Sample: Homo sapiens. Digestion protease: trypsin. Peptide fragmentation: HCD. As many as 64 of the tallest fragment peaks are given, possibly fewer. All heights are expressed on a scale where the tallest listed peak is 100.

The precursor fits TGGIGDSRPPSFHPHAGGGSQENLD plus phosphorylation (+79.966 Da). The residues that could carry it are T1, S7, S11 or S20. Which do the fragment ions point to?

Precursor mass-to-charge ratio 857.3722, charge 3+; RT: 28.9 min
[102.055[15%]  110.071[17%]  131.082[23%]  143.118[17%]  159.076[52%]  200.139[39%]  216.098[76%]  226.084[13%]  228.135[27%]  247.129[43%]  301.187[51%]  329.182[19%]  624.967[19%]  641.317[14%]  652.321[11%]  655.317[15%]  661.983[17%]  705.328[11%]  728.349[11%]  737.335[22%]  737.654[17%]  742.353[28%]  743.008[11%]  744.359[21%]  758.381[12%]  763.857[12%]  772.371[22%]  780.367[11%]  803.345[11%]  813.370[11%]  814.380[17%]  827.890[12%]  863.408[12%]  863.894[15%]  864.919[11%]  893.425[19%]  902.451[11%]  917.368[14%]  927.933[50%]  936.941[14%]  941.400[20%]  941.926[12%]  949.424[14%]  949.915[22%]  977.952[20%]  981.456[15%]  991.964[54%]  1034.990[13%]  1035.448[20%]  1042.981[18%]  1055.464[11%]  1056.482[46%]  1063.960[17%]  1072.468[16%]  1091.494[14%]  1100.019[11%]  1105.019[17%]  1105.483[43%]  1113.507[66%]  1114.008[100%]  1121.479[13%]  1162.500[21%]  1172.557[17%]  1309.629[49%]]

With the modification at S20, the peptide reads TGGIGDSRPPSFHPHAGGGS(+79.97)QENLD. b15^2+ at 772.371, b19^2+ at 893.425 and b13 at 1309.629 can be explained by S20 but not by S11. Agreement with b8 at 744.359, b15^2+ at 772.371 and b13 at 1309.629 is found for S20 but not for S7. The modification must be on S20, not on T1, to fit b2 at 159.076, b3 at 216.098 and b13 at 1309.629.

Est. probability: 0.99
Explained peaks: 1114.01 = b23-H3PO4^2+ isotope, 216.10 = b3, 1113.51 = b23-H3PO4^2+, 991.96 = b21-H3PO4^2+, 159.08 = b2, 301.19 = a4, 927.93 = b20-H3PO4^2+, 1309.63 = b13, 1056.48 = b22-H3PO4^2+, 1105.48 = b22^2+, 247.13 = y2, 200.14 = internal NL-CO, 228.14 = internal NL, 131.08 = a2, 772.37 = b15^2+, 744.36 = b8, 1162.50 = b23^2+, 1035.45 = y19^2+, 893.43 = b19^2+, 329.18 = b4, 110.07 = immonium H, 1172.56 = b12, 1072.47 = y21-H3PO4^2+, 102.06 = immonium E, 655.32 = b13^2+, 1121.48 = y21^2+, 827.89 = b17-NH3^2+, 763.86 = b15-NH3^2+, 864.92 = b18^2+